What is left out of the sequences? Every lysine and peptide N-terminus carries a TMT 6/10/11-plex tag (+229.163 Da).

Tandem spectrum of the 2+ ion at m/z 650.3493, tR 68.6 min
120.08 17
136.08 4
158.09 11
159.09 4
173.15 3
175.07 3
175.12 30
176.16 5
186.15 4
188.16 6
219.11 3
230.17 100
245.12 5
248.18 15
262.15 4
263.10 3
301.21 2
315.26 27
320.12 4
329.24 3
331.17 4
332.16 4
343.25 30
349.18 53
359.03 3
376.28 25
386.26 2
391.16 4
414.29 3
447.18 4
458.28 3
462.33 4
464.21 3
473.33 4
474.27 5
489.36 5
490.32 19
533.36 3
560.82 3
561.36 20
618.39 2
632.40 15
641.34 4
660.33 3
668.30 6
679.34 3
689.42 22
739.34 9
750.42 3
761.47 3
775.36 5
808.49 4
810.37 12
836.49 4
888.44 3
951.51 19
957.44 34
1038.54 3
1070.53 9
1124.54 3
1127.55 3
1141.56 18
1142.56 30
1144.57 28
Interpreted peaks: 175.12 (y1 +R); 262.15 (y2 +S); 349.18 (y3 +S); 464.21 (y4 +D); 668.30 (y6 +GF); 739.34 (y7 +A); 810.37 (y8 +A); 957.44 (y9 +F); 343.25 (b1 +I); 490.32 (b2 +F); 561.36 (b3 +A); 632.40 (b4 +A); 689.42 (b5 +G); 836.49 (b6 +F); 951.51 (b7 +D); 1038.54 (b8 +S); 158.09 (y1-NH3); 245.12 (y2-NH3); 331.17 (y3-H2O); 332.16 (y3-NH3); 447.18 (y4-NH3); 315.26 (a1); 462.33 (a2); 533.36 (a3); 808.49 (a6); 641.34 (precursor-H2O++); 175.07 (int SS); 219.11 (int FA); 263.10 (int FD); 320.12 (int GFD); 391.16 (int AGFD); 120.08 (imm. F); 230.17 (tag ion)
Possible sequences:
  IFAAGFDSSR - 99%
Formula: C56[13C]4H91N14[15N]O17
Calculated monoisotopic mass: 1298.6822 Da
Precursor mass error: +1.4 ppm
Bond coverage: 9 of 9
Protein: Protein pellino (Pli, O77237)
Protein positions: 162-171
Neutral mass: 1298.684 Da
Order not fixed by the main ion series: none

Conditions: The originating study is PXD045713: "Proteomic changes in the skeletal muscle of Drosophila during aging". organism=Drosophila melanogaster. The sample: run type: fraction series; strain: w1118; material: thorax (skeletal muscle), male; mixed conditions: age 1 week and 8 weeks; fraction: 9. Peptides were generated by digestion with trypsin. Spectra were acquired by HCD fragmentation; the instrument was Orbitrap Fusion.